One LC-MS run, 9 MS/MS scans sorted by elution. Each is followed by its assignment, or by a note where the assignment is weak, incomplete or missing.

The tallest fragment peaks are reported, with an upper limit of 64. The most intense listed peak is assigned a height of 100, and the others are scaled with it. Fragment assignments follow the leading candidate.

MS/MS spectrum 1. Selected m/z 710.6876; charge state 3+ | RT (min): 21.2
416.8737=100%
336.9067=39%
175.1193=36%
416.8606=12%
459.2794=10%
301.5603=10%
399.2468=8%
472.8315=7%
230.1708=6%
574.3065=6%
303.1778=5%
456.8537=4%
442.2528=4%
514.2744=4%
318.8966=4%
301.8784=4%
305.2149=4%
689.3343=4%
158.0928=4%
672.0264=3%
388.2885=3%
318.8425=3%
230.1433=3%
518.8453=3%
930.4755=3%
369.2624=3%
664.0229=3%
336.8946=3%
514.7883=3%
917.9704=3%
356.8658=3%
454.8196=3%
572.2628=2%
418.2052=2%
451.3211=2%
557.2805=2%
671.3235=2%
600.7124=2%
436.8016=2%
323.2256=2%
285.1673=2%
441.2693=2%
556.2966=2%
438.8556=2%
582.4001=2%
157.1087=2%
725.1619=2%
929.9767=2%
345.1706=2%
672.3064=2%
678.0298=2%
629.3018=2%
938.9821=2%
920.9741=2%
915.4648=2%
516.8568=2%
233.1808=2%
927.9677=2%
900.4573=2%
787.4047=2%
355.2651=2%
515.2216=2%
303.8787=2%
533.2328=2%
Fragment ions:
* 175.1193 = y1
* 459.2794 = y4
* 230.1433 = y4(2+)
* 574.3065 = y5
* 689.3343 = y6
* 345.1706 = y6(2+)
* 369.2624 = b1(2+)
* 157.1087 = y1-H2O
* 158.0928 = y1-NH3
* 441.2693 = y4-H2O
* 442.2528 = y4-NH3
* 556.2966 = y5-H2O
* 557.2805 = y5-NH3
* 671.3235 = y6-H2O
* 672.3064 = y6-NH3
* 787.4047 = b9-H3PO4(2+)
* 678.0298 = precursor-H3PO4(3+)
* 285.1673 = internal AGR
* 305.2149 = tag ion
Candidates:
1) [TMTpro]-K[TMTpro]SSTS[Phospho]FDDDAGRR	long shot, 25%
2) [TMTpro]-K[TMTpro]S[Phospho]STSFDDDAGRR	long shot, 25%
3) [TMTpro]-K[TMTpro]SS[Phospho]TSFDDDAGRR	long shot, 25%
4) [TMTpro]-K[TMTpro]SST[Phospho]SFDDDAGRR	long shot, 15%
Same sequence; the site is what is uncertain.
Protein match: Protein piccolo (Pclo, Q9QYX7)

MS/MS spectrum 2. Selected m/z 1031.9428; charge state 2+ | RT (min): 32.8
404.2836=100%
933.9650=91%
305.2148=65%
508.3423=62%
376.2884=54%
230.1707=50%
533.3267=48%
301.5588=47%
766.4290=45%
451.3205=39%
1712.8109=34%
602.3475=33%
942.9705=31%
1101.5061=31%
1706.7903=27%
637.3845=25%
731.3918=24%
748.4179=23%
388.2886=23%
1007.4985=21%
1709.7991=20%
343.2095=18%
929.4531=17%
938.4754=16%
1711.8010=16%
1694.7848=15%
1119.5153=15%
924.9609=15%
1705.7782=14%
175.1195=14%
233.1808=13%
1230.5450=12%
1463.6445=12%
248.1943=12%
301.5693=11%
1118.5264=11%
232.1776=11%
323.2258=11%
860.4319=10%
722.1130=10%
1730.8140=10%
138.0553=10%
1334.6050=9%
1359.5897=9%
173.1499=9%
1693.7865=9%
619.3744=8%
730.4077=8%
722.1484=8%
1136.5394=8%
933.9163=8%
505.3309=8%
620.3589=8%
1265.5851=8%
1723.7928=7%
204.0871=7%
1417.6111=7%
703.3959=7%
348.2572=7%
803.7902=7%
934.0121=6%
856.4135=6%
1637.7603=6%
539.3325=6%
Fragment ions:
* 451.3205 = y1
* 508.3423 = y2
* 637.3845 = y3
* 766.4290 = y4
* 938.4754 = y6
* 404.2836 = b1
* 533.3267 = b2
* 619.3744 = y3-H2O
* 620.3589 = y3-NH3
* 748.4179 = y4-H2O
* 1007.4985 = y7-H3PO4
* 1136.5394 = y8-H3PO4
* 1265.5851 = y9-H3PO4
* 602.3475 = b3-H3PO4
* 731.3918 = b4-H3PO4
* 860.4319 = b5-H3PO4
* 376.2884 = a1
* 505.3309 = a2
* 305.2148 = tag ion
Candidates:
1) [TMTpro]-VES[Phospho]EES[Phospho]GDEEGK[TMTpro]	near certain, 99%
Modified residues: a TMTpro tag on the N-terminus, phosphorylation on S3, phosphorylation on S6 and a TMTpro tag on K12; Elemental formula: C66[13C]14H131N15[15N]4O39P2; Mass error: +1.6 ppm; Protein match: Protein phosphatase 1 regulatory subunit 7 (Ppp1r7, Q3UM45)

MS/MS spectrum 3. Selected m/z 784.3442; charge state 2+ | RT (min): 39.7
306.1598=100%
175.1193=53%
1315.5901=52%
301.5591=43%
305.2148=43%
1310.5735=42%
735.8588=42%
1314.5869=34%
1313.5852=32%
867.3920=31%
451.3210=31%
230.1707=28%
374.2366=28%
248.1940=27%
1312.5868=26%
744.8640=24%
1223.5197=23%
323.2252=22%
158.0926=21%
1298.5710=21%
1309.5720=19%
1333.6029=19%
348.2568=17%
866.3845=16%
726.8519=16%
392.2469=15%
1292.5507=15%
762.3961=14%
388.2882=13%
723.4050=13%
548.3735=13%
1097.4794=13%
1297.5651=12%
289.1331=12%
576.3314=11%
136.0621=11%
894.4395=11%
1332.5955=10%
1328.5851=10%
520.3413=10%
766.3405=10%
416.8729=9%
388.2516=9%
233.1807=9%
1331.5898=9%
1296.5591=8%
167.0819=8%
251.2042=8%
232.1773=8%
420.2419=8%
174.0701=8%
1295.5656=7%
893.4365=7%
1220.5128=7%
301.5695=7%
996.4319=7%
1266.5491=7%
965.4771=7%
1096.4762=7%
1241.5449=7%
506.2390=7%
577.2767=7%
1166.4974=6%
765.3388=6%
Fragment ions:
* 175.1193 = y1
* 306.1598 = y2
* 506.2390 = y4
* 577.2767 = y5
* 765.3388 = y7
* 866.3845 = y8
* 1096.4762 = y10
* 158.0926 = y1-NH3
* 289.1331 = y2-NH3
* 762.3961 = b5-H3PO4
* 893.4365 = b6-H3PO4
* 305.2148 = tag ion
Candidates:
1) [TMTpro]-S[Phospho]TETGMAAEMR	likely, 80%
2) [TMTpro]-ST[Phospho]ETGMAAEMR	long shot, 15%
Same sequence; the site is what is uncertain.
Protein match: Regulating synaptic membrane exocytosis protein 1 (Rims1, Q99NE5)

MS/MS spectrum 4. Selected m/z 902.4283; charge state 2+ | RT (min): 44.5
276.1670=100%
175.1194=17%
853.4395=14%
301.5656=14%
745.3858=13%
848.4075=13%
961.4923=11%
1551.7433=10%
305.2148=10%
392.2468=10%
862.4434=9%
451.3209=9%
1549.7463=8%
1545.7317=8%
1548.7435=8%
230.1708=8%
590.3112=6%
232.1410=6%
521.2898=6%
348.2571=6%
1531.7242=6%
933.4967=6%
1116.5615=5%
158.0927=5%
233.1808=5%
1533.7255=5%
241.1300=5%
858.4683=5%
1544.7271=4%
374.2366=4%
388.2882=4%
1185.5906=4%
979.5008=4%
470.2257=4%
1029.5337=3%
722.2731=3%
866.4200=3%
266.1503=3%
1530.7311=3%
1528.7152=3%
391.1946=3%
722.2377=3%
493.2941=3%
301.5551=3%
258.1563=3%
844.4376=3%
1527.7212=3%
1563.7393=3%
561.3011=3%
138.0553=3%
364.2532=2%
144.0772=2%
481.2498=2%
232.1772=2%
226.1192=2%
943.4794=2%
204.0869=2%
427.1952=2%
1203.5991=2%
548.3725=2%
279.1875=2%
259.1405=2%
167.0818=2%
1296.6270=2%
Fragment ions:
* 175.1194 = y1
* 276.1670 = y2
* 391.1946 = y3
* 561.3011 = y5
* 745.3858 = y7
* 858.4683 = y8
* 1029.5337 = y10
* 1116.5615 = y11
* 392.2468 = b1
* 521.2898 = b2
* 158.0927 = y1-NH3
* 258.1563 = y2-H2O
* 259.1405 = y2-NH3
* 1185.5906 = y12-H3PO4
* 590.3112 = b3-H3PO4
* 848.4075 = b6-H3PO4
* 961.4923 = b7-H3PO4
* 364.2532 = a1
* 493.2941 = a2
* 853.4395 = precursor-H3PO4(2+)
* 470.2257 = internal PSVAD
* 305.2148 = tag ion
Candidates:
1) [TMTpro]-SES[Phospho]SGNLPSVADTR	very likely, 95%
Modified residues: a TMTpro tag on the N-terminus and phosphorylation on S3; Elemental formula: C64[13C]7H120N19[15N]2O31P; Mass error: +2.7 ppm; Protein match: A-kinase anchor protein 1, mitochondrial (Akap1, O08715)

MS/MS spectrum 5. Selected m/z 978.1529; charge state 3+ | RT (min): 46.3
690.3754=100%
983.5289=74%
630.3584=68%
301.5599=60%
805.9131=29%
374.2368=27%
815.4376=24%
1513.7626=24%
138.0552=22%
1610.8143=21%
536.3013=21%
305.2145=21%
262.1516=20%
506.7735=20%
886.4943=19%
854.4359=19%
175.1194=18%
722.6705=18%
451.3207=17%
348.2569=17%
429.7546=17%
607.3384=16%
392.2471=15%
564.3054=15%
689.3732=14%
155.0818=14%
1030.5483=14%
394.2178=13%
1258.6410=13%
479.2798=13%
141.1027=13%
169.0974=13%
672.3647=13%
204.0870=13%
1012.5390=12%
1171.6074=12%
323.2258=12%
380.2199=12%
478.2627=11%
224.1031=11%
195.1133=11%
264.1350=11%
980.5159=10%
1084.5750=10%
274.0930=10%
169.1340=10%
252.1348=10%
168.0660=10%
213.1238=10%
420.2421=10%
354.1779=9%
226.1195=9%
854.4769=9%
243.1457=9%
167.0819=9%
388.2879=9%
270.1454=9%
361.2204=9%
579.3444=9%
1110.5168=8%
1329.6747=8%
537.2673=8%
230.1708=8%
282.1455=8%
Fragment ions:
* 175.1194 = y1
* 262.1516 = y2
* 361.2204 = y3
* 630.3584 = y6
* 815.4376 = y8
* 983.5289 = y10
* 1084.5750 = y11
* 1171.6074 = y12
* 1258.6410 = y13
* 1329.6747 = y14
* 1513.7626 = y16
* 1610.8143 = y17
* 805.9131 = y17(2+)
* 854.4359 = y18(2+)
* 392.2471 = b1
* 479.2798 = b2
* 536.3013 = b3
* 607.3384 = b4
* 690.3754 = b5-H3PO4
* 886.4943 = b7-H3PO4
* 1030.5483 = b9-H3PO4
* 1110.5168 = b9-H2O
* 579.3444 = a4
* 141.1027 = internal PA-CO
* 155.0818 = internal GP
* 169.0974 = internal PA
* 195.1133 = internal PP
* 226.1195 = internal QP
* 252.1348 = internal GPP
* 264.1350 = internal PPS-H2O
* 270.1454 = internal TPA
* 282.1455 = internal PPS
* 354.1779 = internal PAGQ
* 537.2673 = internal PPPSAS
* 305.2145 = tag ion
Candidates:
1) [TMTpro]-SSGAT[Phospho]PVSGPPPPSASSTPAGQPTAVSR	near certain, 99%
Modified residues: a TMTpro tag on the N-terminus and phosphorylation on T5; Elemental formula: C115[13C]7H200N33[15N]2O46P; Mass error: +2.3 ppm; Protein match: SRC kinase signaling inhibitor 1 (Srcin1, Q9QWI6)

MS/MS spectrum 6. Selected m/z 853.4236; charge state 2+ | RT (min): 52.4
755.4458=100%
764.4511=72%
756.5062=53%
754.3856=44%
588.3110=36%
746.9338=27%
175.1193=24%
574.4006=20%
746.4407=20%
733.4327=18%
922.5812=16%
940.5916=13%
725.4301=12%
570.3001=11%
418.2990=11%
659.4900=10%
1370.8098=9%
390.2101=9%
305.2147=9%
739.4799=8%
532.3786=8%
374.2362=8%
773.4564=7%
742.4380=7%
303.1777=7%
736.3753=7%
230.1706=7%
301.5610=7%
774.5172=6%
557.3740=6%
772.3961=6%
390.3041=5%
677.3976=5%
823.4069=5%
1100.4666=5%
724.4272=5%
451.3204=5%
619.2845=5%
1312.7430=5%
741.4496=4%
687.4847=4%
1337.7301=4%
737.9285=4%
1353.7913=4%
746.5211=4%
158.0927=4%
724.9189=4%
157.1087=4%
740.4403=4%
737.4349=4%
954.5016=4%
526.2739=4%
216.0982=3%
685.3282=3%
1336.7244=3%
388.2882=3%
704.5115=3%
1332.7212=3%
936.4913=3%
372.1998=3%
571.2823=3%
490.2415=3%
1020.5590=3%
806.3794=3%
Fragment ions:
* 175.1193 = y1
* 303.1777 = y2
* 390.2101 = y3
* 588.3110 = y5
* 418.2990 = b1
* 574.4006 = b2
* 687.4847 = b3
* 157.1087 = y1-H2O
* 158.0927 = y1-NH3
* 372.1998 = y3-H2O
* 570.3001 = y5-H2O
* 571.2823 = y5-NH3
* 754.3856 = y7-H3PO4
* 557.3740 = b2-NH3
* 756.5062 = b4-H3PO4
* 1020.5590 = b6-H3PO4
* 390.3041 = a1
* 659.4900 = a3
* 305.2147 = tag ion
Candidates:
1) [TMTpro]-LRLS[Phospho]PS[Phospho]PTSQR	near certain, 98%
Modified residues: a TMTpro tag on the N-terminus, phosphorylation on S4 and phosphorylation on S6; Elemental formula: C60[13C]7H119N19[15N]2O26P2; Mass error: +2.4 ppm; Protein match: Prelamin-A/C (Lmna, P48678)

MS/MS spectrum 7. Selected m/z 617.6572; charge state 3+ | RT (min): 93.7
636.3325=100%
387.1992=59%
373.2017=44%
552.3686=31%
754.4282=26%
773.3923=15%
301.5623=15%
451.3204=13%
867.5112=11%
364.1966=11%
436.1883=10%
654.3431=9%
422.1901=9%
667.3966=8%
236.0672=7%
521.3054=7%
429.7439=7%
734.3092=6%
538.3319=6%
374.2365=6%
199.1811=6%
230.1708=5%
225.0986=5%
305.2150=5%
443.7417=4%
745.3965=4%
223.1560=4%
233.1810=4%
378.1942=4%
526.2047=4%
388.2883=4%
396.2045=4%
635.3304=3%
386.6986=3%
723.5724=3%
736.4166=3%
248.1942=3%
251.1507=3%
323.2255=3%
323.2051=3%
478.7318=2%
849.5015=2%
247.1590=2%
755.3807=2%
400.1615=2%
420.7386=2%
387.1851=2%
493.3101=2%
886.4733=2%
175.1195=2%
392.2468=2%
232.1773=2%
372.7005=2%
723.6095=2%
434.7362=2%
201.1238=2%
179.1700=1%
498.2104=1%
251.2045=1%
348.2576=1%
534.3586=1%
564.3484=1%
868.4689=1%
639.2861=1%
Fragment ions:
* 451.3204 = y1
* 552.3686 = y2
* 667.3966 = y3
* 754.4282 = y4
* 867.5112 = y5
* 734.3092 = b3
* 436.1883 = b4(2+)
* 534.3586 = y2-H2O
* 736.4166 = y4-H2O
* 849.5015 = y5-H2O
* 521.3054 = b2-H3PO4
* 636.3325 = b3-H3PO4
* 773.3923 = b4-H3PO4
* 387.1992 = b4-H3PO4(2+)
* 886.4733 = b5-H3PO4
* 443.7417 = b5-H3PO4(2+)
* 201.1238 = internal IS
* 223.1560 = internal HL-CO
* 251.1507 = internal HL
* 400.1615 = internal FDH
* 305.2150 = tag ion
Candidates:
1) [TMTpro]-S[Phospho]FDHLISDTK[TMTpro]	near certain, 99%
Modified residues: a TMTpro tag on the N-terminus, phosphorylation on S1 and a TMTpro tag on K10; Elemental formula: C67[13C]14H130N15[15N]4O27P; Mass error: +1.4 ppm; Protein match: Neurofibromin (Nf1, Q04690)

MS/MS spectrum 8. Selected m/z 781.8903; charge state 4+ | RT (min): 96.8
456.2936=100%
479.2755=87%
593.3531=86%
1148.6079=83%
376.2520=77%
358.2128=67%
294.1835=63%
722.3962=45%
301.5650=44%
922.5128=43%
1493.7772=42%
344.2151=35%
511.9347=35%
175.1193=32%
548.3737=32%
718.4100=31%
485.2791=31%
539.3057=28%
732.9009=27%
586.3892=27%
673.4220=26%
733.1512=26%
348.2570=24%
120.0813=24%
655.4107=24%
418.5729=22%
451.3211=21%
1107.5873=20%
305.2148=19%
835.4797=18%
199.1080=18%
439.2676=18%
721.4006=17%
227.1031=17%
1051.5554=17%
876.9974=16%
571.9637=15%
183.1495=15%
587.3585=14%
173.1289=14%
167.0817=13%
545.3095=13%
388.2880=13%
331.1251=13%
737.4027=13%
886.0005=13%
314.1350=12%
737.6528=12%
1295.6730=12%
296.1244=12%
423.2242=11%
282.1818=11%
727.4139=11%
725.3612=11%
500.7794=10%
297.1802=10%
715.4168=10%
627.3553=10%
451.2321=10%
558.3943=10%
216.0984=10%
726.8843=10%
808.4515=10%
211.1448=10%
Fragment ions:
* 175.1193 = y1
* 456.2936 = y4
* 593.3531 = y5
* 297.1802 = y5(2+)
* 722.3962 = y6
* 835.4797 = y7
* 922.5128 = y8
* 1051.5554 = y9
* 1148.6079 = y10
* 1295.6730 = y11
* 1493.7772 = y13
* 451.2321 = b9(3+)
* 439.2676 = y4-NH3
* 1107.5873 = y20-H3PO4(2+)
* 587.3585 = b3-H3PO4
* 294.1835 = b3-H3PO4(2+)
* 715.4168 = b4-H3PO4
* 358.2128 = b4-H3PO4(2+)
* 500.7794 = b7-H3PO4(2+)
* 627.3553 = b9-H3PO4(2+)
* 183.1495 = internal PL-CO
* 199.1080 = internal TP
* 211.1448 = internal PL
* 227.1031 = internal PE
* 282.1818 = internal PLA
* 296.1244 = internal PES-H2O
* 314.1350 = internal PES
* 120.0813 = imm(F)
* 305.2148 = tag ion
Candidates:
1) [TMTpro]-RGS[Phospho]QPSTPRLS[Phospho]PTFPESIEHPLAR	very likely, 90%
2) [TMTpro]-RGS[Phospho]QPSTPRLSPT[Phospho]FPESIEHPLAR	long shot, 5%
Same sequence; the site is what is uncertain.
Modified residues: a TMTpro tag on the N-terminus, phosphorylation on S3 and phosphorylation on S11; Elemental formula: C124[13C]7H213N37[15N]2O45P2; Mass error: +3.0 ppm; Protein match: RNA-binding E3 ubiquitin-protein ligase MEX3C (Mex3c, Q05A36)

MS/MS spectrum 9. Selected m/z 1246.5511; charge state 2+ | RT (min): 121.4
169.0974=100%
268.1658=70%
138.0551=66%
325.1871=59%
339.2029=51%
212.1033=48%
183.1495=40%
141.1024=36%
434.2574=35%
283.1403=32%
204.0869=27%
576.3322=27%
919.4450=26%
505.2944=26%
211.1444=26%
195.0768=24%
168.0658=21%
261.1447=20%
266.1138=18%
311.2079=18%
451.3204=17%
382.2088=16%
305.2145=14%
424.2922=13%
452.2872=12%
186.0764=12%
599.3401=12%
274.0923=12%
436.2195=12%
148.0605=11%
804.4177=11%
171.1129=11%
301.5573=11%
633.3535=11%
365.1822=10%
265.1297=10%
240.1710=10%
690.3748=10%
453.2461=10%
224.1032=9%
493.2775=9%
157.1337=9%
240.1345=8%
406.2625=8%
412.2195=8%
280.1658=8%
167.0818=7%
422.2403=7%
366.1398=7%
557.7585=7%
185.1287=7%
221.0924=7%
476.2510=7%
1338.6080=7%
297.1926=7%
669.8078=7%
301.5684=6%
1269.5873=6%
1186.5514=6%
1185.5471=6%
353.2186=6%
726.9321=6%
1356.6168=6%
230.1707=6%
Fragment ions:
* 148.0605 = y1
* 261.1447 = y2
* 599.3401 = y6
* 434.2574 = b1
* 505.2944 = b2
* 576.3322 = b3
* 633.3535 = b4
* 690.3748 = b5
* 804.4177 = b6
* 919.4450 = b7
* 406.2625 = a1
* 305.2145 = tag ion
Candidates:
1) [TMTpro]-EAAGGNDS[Phospho]SGATS[Phospho]PINPAVALE	toss-up, 60%
2) [TMTpro]-EAAGGNDSS[Phospho]GATS[Phospho]PINPAVALE	long shot, 15%
3) another sequence or form	long shot, 25%
Same sequence; the site is what is uncertain.

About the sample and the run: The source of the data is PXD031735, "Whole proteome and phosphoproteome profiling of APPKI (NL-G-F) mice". Biological source: Mus musculus. Sample details: material: brain. Protease: trypsin. Mass spectrometer Q Exactive HF, fragmentation HCD.